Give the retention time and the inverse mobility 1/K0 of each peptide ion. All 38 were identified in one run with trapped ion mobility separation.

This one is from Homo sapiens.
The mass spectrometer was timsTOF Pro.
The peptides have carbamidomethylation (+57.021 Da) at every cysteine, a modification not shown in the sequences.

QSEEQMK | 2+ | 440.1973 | 12.9 min | 0.786
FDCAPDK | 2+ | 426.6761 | 18.4 min | 0.783
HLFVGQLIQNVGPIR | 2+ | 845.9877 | 72.4 min | 1.121
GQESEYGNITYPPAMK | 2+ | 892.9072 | 52.4 min | 1.084
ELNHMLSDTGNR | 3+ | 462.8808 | 29.3 min | 0.765
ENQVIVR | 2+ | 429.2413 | 20.9 min | 0.789
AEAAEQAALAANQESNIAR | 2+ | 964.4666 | 44.5 min | 1.124
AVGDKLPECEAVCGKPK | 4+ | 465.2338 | 31.0 min | 0.812
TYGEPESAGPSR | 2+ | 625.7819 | 23.2 min | 0.892
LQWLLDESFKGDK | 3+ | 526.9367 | 66.6 min | 0.847
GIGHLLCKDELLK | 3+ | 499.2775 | 46.8 min | 0.822
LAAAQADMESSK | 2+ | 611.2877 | 25.3 min | 0.901
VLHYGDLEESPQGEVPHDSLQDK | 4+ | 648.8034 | 48.4 min | 0.922
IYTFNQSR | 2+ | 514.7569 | 32.3 min | 0.872
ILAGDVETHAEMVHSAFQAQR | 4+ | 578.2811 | 53.7 min | 0.825
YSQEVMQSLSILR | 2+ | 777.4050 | 71.2 min | 1.052
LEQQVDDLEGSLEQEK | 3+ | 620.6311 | 55.7 min | 0.902
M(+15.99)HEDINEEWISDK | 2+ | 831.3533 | 41.9 min | 1.046
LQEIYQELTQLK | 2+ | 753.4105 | 71.6 min | 1.038
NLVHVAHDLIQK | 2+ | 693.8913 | 41.4 min | 1.011
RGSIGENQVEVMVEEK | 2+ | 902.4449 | 45.1 min | 1.139
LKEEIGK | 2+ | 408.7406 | 11.2 min | 0.768
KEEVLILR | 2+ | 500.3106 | 36.3 min | 0.846
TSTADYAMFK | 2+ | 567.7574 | 43.0 min | 0.891
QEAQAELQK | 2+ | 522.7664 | 16.4 min | 0.857
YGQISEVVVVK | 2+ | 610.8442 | 50.6 min | 0.930
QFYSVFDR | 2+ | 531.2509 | 54.3 min | 0.860
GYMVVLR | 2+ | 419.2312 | 46.7 min | 0.779
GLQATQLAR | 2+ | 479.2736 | 30.4 min | 0.845
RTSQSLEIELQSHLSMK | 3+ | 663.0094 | 53.0 min | 0.953
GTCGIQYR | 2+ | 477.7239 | 22.2 min | 0.818
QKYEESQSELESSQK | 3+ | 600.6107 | 22.1 min | 0.826
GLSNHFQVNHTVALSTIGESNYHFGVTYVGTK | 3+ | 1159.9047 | 66.2 min | 1.199
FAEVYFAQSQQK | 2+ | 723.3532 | 48.6 min | 0.993
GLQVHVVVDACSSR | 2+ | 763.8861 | 41.5 min | 1.039
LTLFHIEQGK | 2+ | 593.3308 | 49.6 min | 0.950
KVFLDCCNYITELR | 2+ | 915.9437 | 62.2 min | 1.134
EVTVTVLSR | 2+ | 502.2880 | 43.5 min | 0.850